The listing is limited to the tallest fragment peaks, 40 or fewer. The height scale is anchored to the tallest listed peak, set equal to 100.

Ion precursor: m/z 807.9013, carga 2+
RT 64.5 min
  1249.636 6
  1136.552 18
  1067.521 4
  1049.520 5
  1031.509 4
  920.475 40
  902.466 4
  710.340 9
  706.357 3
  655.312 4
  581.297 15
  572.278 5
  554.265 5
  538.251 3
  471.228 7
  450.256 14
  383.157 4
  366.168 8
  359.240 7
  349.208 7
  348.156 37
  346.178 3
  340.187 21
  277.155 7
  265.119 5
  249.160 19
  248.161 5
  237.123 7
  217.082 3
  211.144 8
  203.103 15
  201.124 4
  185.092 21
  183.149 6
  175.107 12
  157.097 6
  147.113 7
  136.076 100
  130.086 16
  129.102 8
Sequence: TTYLSEPLEMTTTK
Estimated probability: 0.99
Mods: none | Precursor error: +1.4 ppm | Explained intensity: 92% | Backbone bonds with an ion: 11 of 13 | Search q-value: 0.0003 | Protein's organism: Treponema denticola | Measured neutral mass: 1613.788 Da | Order taken from the database: P7-L8
Annotation: 147.113 y1, 248.161 y2, 349.208 y3, 450.256 y4, 581.297 y5, 710.340 y6, 920.475 y8, 1049.520 y9, 1136.552 y10, 1249.636 y11, 203.103 b2, 366.168 b3, 129.102 y1-H2O, 130.086 y1-NH3, 902.466 y8-H2O, 1031.509 y9-H2O, 185.092 b2-H2O, 348.156 b3-H2O, 175.107 a2, 183.149 internal PL-CO, 201.124 internal LS, 211.144 internal PL, 217.082 internal SE, 237.123 internal TY-CO, 249.160 internal YL-CO, 265.119 internal TY, 277.155 internal YL, 340.187 internal EPL, 471.228 internal PLEM, 572.278 internal PLEMT, 136.076 imm(Y)

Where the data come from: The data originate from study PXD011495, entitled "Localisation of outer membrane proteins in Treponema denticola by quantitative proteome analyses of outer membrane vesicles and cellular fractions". Taxon: Treponema denticola ATCC 35405. Recorded for this sample: strain: ATCC 35405. Proteolysis was carried out with trypsin. How were the spectra acquired? On Q Exactive, using HCD.